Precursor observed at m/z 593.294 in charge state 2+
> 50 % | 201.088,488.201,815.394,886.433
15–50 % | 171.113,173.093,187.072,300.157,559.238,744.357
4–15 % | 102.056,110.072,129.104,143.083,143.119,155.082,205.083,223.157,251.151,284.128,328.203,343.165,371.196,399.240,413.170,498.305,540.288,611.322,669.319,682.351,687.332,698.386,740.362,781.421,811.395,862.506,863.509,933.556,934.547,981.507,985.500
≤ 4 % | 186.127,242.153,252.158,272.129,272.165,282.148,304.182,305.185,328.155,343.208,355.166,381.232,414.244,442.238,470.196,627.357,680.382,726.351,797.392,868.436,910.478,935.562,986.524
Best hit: AEVAAGKAPGEEG [very high]
Chemical formula: C49H80N14O20
Protein: NADH-quinone oxidoreductase subunit I (SAMN02745219_02984, A0A1M6KW33)
Observed mass: 1184.573 Da
Order taken from the database: A1-E2, P9-E11, E12-G13
Fragment annotation:
y2 205.08
y5 488.20
y6 559.24
y7 687.33
y8 744.36
y9 815.39
y10 886.43
y11 985.50
b2 201.09
b3 300.16
b4 371.20
b8 698.39
b11 981.51
y2-H2O 187.07
y5-H2O 470.20
y7-H2O 669.32
y8-H2O 726.35
b3-H2O 282.15
b8-H2O 680.38
a2 173.09
a3 272.17
int(AA) 143.08
int(VA-CO) 143.12
int(PG) 155.08
int(VA) 171.11
int(VAA) 242.15
int(PGE) 284.13
int(APGE) 355.17
int(PGEE) 413.17
immonium E 102.06

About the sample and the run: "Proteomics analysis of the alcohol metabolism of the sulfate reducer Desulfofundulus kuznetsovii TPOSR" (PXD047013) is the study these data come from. Derived from Desulfofundulus sp. TPOSR. Sample conditions: strain: TPOSR (DSM 110707); genome: GCF_011393055.1; material: cells; treatment: methanol (20 mM) as electron donor; time: mid-exponential phase. The proteins had been digested by trypsin. Setup: Orbitrap Exploris 480, HCD.